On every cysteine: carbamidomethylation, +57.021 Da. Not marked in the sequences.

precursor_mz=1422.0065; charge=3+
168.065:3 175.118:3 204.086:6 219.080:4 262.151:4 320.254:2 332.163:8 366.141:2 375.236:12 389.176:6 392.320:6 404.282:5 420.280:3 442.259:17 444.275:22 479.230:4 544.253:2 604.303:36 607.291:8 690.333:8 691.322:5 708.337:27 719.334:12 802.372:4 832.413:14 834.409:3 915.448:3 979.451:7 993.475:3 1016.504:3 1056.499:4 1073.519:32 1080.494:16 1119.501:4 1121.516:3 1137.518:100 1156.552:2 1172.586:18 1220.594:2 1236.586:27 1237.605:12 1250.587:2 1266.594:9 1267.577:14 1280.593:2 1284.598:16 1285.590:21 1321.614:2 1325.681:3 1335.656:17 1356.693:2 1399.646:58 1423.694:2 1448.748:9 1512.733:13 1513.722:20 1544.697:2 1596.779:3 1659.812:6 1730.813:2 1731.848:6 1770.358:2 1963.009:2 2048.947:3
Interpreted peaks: [(175.118, "y1 +R"), (262.151, "y2 +S"), (375.236, "y3 +L"), (604.303, "y6 +GGD"), (719.334, "y7 +D"), (832.413, "y8 +L"), (979.451, "y9 +M(ox)"), (1080.494, "y10 +T"), (1137.518, "y11 +G"), (1236.586, "y12 +V"), (1399.646, "y13 +Y"), (1512.733, "y14 +L"), (1659.812, "y15 +F"), (1730.813, "y16 +A"), (219.080, "b2 +M(ox)A"), (332.163, "b3 +L"), (479.230, "b4 +F"), (607.291, "b5 +Q"), (708.337, "b6 +T"), (1284.598, "b11"), (1544.697, "b13 +PY"), (915.448, "y9-CH4SO"), (1016.504, "y10-CH4SO"), (1073.519, "y11-CH4SO"), (1119.501, "y11-H2O"), (1335.656, "y13-CH4SO"), (1172.586, "y22-NH3^2+"), (690.333, "b6-H2O"), (691.322, "b6-NH3"), (1220.594, "b11-CH4SO"), (1266.594, "b11-H2O"), (1267.577, "b11-NH3"), (1285.590, "b11 isotope")]
Top candidate: M(ox)ALFQTPSYTQPYQGSSVTLSTEAFLYVGTM(ox)LDGGDLSR (prob. 99%)
PTMs: oxidation on M1 and oxidation on M31
Formula: C188H287N45O64S2
Calculated mass: 4263.0028 Da
Precursor error: -1.2 ppm
Bonds covered: 21 of 38
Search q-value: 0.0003
Protein: Uromodulin (UMOD, P07911)
Residues: 460-498
Order taken from the database: M1-A2, P7-Q11, P12-Y13, Q14-E23, G34-D36

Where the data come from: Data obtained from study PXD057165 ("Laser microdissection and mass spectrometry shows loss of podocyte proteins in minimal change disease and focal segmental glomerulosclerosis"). The biological material was derived from Homo sapiens. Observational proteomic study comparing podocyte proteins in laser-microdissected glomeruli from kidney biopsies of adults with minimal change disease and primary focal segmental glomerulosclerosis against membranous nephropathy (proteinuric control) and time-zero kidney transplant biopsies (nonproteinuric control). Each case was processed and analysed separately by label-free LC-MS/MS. Sample conditions: material: kidney glomeruli (laser-microdissected, FFPE biopsy); clinical group: control (time zero kidney transplant). The proteins were cleaved with trypsin. The data come from Q Exactive.